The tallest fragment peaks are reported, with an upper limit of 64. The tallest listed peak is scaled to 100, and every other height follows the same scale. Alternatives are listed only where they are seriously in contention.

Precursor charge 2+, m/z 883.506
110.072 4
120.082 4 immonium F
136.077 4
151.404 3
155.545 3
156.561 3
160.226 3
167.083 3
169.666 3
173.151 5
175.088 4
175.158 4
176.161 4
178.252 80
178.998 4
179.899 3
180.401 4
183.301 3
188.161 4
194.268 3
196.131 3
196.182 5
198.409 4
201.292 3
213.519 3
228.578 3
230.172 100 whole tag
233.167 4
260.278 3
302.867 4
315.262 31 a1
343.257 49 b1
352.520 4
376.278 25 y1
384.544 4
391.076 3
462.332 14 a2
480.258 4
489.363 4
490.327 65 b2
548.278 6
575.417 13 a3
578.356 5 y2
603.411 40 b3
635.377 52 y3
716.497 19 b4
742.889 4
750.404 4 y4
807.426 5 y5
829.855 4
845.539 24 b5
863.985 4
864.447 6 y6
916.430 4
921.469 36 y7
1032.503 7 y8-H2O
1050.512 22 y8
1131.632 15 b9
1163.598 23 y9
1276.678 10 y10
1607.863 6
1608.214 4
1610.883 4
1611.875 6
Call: [+229.1629]-LFILEGGGDGW[+15.9949]K[+229.1629]
Certainty: fairly confident, 90%
Modifications: a TMT 6/10/11-plex tag on the N-terminus, oxidation on W11 and a TMT 6/10/11-plex tag on K12; Theoretical neutral mass: 1764.9816 Da; Explained intensity: 70%; Bond coverage: 11 of 11; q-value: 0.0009; Observed mass: 1764.997 Da

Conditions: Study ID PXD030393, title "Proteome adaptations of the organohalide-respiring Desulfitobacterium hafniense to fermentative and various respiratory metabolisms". Sample organism: Desulfitobacterium hafniense DCB-2. Recorded for this sample: strain: DCB-2; material: cells; extract: OFF-Gel peptide fraction; fraction: 02. Digested with trypsin. Acquired on Orbitrap Fusion Lumos with HCD.